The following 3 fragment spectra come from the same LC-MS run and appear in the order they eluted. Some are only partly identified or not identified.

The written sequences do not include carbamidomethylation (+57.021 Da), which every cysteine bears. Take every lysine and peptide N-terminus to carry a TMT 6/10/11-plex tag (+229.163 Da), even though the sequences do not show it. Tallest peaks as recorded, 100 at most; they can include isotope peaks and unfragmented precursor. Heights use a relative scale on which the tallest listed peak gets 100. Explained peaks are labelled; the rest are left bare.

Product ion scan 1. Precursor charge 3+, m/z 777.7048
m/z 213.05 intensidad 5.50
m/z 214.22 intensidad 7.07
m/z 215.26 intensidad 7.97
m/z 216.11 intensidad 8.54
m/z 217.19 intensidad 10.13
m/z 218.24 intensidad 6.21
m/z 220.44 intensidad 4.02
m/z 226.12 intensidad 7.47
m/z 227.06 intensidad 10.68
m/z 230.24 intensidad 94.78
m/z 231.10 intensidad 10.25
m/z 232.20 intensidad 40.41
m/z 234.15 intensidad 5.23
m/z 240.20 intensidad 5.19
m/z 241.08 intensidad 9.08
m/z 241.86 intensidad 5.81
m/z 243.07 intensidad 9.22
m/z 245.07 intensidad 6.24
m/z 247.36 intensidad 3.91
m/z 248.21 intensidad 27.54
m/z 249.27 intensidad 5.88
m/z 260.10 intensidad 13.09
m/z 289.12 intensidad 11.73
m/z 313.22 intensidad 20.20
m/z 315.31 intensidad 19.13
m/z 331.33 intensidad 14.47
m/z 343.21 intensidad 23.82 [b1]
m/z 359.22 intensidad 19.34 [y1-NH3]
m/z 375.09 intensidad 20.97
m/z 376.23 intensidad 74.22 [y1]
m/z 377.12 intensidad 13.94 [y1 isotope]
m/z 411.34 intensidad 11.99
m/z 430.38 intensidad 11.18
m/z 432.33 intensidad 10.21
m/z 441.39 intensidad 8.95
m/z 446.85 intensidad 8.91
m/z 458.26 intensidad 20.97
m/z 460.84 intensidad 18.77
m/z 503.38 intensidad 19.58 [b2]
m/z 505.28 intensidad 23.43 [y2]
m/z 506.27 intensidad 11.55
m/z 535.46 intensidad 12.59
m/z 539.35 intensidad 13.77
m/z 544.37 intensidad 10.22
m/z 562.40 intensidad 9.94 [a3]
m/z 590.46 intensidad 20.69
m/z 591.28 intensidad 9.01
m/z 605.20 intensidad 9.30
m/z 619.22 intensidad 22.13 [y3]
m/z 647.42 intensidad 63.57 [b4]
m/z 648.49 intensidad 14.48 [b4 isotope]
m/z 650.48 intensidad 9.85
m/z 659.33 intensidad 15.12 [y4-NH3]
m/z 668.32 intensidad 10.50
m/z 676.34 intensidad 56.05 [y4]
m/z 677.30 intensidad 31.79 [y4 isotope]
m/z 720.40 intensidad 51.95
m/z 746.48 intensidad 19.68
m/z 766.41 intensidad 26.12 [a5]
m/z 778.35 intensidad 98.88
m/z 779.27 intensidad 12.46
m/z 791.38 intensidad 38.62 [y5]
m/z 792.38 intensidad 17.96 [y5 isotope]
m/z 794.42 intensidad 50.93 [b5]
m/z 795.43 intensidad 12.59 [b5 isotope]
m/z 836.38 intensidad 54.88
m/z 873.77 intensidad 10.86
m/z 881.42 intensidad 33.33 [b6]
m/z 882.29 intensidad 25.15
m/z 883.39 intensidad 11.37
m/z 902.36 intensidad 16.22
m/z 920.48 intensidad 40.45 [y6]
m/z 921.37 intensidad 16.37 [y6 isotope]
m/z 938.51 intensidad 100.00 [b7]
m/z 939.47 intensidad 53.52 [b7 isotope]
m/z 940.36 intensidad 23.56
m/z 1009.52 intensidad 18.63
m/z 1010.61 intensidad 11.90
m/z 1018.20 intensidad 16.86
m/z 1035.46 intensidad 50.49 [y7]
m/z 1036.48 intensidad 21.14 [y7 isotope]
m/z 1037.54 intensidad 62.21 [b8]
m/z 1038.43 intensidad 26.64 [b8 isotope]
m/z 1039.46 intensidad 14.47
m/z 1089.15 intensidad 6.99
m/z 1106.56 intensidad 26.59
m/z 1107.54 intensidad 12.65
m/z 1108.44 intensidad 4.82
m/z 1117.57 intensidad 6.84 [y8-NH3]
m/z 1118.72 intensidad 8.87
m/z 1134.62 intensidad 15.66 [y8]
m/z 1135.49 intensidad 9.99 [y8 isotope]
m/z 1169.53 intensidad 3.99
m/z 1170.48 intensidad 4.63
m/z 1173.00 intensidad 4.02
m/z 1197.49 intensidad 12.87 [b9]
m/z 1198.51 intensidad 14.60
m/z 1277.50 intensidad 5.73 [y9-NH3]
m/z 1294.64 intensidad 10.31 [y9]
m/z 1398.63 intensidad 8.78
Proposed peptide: LCSGFSGVCVDEDGNEK (confidence 99%)
Mods: only the fixed ones
Formula: C91[13C]8H157N23[15N]2O35S2
Calculated mass: 2330.0924 Da
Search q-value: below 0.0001
Residues the ladder does not order: S3-G4

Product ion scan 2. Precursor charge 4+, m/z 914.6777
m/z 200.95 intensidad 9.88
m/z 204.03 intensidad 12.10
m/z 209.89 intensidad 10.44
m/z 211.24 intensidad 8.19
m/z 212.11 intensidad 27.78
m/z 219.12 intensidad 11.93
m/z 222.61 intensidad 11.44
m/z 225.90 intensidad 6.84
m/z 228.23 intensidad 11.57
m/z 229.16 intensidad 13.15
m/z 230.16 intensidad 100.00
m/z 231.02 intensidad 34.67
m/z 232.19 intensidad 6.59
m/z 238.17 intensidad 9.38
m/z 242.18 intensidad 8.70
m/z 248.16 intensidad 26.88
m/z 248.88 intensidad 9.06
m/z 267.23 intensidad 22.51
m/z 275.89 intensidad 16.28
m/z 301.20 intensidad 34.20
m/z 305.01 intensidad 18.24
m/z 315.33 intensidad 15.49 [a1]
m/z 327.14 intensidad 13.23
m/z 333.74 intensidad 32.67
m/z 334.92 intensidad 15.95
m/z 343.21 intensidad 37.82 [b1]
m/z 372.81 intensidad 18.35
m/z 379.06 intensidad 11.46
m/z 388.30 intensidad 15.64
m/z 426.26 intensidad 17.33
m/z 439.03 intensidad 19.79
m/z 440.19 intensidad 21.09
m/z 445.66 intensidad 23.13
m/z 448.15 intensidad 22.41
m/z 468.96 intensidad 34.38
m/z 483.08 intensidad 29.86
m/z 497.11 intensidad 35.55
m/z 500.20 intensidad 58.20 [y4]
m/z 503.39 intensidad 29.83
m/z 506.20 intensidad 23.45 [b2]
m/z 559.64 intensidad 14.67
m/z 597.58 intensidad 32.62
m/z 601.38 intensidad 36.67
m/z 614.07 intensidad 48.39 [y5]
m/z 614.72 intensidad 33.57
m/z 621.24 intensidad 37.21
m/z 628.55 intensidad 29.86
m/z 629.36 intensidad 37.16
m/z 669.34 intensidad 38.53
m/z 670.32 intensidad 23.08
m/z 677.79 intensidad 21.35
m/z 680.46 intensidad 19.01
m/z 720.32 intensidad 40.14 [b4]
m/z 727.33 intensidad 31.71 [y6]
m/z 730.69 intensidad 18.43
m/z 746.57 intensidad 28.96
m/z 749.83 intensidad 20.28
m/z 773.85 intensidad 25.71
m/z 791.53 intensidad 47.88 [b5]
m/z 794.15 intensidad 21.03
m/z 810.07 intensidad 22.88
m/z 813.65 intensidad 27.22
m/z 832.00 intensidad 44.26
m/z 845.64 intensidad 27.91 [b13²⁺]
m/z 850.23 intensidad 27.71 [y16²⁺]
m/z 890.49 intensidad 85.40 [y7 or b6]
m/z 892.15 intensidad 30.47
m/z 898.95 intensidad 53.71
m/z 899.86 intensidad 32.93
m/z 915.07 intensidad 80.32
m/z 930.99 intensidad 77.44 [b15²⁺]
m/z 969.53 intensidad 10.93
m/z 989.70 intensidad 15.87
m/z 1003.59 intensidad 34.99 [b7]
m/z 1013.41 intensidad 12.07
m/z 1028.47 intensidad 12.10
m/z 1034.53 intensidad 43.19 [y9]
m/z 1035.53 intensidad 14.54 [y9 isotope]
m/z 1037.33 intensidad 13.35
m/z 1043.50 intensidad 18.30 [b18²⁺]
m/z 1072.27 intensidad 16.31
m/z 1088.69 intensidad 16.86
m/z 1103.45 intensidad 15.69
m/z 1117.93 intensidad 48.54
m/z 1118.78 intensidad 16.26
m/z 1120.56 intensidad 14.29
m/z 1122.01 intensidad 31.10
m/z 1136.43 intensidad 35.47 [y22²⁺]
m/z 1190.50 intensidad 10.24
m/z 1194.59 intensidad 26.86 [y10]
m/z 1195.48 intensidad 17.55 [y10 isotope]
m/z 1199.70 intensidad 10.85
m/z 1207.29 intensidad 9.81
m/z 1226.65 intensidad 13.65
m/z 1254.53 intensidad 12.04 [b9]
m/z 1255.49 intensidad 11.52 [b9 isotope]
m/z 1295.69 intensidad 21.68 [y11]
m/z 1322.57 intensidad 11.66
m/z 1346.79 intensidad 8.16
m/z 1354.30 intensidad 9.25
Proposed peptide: IYVDAVINHMCGSGNPAGTSSTCGSYLNPNNR (confidence 55%); IYVDAVINHM(+15.99)CGAGNPAGTSSTCGSYLNPNNR (confidence 40%)

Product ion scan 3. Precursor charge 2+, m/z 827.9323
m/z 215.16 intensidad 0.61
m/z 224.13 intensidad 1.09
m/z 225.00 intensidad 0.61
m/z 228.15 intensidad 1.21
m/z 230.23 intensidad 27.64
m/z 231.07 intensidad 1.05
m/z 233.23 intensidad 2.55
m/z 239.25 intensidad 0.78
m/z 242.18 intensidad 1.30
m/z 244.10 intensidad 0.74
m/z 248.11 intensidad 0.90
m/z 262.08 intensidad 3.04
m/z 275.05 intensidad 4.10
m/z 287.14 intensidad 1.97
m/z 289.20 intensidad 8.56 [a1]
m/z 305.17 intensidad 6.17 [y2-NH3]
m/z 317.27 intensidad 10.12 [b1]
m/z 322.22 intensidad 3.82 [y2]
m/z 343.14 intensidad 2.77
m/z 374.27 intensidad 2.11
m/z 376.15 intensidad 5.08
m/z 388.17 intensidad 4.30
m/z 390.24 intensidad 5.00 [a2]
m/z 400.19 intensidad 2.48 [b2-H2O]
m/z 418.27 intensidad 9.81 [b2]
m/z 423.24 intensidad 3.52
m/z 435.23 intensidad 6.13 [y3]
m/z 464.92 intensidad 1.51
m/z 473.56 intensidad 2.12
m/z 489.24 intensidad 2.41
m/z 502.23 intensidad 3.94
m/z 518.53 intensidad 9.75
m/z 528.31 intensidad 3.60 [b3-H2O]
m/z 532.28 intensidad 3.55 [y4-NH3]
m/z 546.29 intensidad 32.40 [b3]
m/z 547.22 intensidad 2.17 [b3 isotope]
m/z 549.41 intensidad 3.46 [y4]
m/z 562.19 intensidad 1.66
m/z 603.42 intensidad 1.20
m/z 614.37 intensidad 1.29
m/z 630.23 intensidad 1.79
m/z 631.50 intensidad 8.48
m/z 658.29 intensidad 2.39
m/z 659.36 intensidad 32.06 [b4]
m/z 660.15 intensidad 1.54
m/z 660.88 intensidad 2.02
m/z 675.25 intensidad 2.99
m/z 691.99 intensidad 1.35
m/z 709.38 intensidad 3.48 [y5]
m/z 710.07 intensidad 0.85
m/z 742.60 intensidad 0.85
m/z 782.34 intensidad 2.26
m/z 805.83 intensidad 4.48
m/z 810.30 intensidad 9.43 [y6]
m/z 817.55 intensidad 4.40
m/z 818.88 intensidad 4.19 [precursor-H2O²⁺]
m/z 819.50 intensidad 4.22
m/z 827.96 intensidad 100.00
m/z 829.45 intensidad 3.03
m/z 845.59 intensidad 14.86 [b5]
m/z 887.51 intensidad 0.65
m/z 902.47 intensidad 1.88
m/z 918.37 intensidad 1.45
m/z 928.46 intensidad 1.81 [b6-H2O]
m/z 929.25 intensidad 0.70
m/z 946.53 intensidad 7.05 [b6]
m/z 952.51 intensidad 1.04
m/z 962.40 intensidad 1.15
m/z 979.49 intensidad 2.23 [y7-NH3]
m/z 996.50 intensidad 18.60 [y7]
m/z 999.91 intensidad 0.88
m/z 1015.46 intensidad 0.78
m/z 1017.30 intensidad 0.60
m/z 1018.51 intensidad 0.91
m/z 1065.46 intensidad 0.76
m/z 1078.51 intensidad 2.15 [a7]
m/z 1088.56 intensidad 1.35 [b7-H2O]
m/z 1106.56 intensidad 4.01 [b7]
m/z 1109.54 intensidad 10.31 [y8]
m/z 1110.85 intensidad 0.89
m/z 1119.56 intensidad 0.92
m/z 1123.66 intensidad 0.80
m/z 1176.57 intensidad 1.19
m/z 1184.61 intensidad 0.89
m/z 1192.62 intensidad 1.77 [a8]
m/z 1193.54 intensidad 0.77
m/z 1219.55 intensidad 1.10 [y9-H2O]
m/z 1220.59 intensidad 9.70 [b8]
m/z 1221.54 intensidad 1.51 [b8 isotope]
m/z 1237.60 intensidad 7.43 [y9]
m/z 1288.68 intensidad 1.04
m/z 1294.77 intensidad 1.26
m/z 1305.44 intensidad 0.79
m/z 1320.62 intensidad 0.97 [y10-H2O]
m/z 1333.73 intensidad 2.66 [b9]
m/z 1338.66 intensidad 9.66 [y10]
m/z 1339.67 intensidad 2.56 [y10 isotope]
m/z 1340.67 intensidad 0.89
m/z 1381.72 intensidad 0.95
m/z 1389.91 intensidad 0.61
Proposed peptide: STQIWTCNLFR (confidence 99%)
Mods: only the fixed ones
Formula: C71[13C]4H116N19[15N]O20S
Calculated mass: 1653.8500 Da
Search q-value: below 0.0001
Residues the ladder does not order: F10-R11

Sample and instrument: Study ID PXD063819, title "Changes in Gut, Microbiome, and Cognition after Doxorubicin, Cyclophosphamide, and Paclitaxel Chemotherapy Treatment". Source species: Mus musculus. Mice were treated with chemotherapy (doxorubicin, cyclophosphamide and paclitaxel) to relate intestinal inflammation, gut microbiome changes and cognitive changes. Proteins were quantified in one TMT multiplex combining treated and control samples, split into basic-pH super-fractions. Digestion of the proteins employed trypsin. These spectra were measured on Orbitrap Eclipse. MS2 resolution: low (0.5 m/z tolerance).